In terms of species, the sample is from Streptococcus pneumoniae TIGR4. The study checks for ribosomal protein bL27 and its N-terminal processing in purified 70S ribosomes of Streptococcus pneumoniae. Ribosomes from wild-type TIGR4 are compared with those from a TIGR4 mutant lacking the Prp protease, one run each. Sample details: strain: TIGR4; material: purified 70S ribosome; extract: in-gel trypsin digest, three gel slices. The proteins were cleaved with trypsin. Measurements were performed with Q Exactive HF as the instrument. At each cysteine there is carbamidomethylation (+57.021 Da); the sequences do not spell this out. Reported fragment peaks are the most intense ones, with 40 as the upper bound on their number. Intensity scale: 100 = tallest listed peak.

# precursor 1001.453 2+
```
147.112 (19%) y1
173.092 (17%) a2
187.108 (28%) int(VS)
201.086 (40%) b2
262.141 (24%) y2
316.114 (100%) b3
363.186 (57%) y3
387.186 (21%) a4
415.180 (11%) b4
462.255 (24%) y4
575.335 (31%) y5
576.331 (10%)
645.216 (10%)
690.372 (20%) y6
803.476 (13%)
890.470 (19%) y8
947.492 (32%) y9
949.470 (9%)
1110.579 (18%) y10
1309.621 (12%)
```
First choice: AEDVSQDM(ox)YGSIDLVTDK (99%)
Chemical formula: C83H132N20O35S; Monoisotopic mass: 2000.8885 Da; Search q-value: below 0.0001; From protein: Ribosome hibernation promoting factor (yfiA, A0A0H2US65); Residues: 67-84